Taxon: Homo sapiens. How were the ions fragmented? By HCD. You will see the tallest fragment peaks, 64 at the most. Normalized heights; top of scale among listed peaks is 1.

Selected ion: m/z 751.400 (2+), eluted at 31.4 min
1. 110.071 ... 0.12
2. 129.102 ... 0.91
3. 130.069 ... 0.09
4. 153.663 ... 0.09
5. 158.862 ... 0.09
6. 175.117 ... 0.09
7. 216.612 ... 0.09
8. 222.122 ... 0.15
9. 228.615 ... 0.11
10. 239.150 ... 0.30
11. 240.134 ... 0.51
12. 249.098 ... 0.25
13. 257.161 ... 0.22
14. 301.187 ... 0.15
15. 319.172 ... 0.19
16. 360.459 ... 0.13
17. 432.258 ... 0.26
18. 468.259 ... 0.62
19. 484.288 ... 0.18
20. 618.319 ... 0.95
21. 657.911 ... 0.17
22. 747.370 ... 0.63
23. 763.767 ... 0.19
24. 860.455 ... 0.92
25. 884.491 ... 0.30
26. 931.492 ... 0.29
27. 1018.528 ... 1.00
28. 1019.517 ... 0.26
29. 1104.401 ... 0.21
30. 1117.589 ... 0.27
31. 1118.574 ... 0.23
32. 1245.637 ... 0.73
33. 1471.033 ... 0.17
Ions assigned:
m/z 1018.528: y10
m/z 618.319: y6
m/z 860.455: y8
m/z 1245.637: y12
m/z 747.370: y7
m/z 240.134: b2-NH3
m/z 884.491: b8
m/z 239.150: b2-H2O
m/z 931.492: y9
m/z 1117.589: y11
m/z 432.258: y4
m/z 257.161: b2
m/z 319.172: y3
m/z 484.288: b4
m/z 175.117: y1
Candidate peptides:
- KQQVSALEGELSGR	99%
Monoisotopic mass: 1500.7896 Da
Matched intensity: 63%
Cleavages seen: 10 of 13
Protein: KN motif and ankyrin repeat domain-containing protein 4 (KANK4, Q5T7N3)
Location: 346-359
Measured neutral mass: 1500.785 Da
Residues the ladder does not order: K1-Q2, G9-E10, S12-G13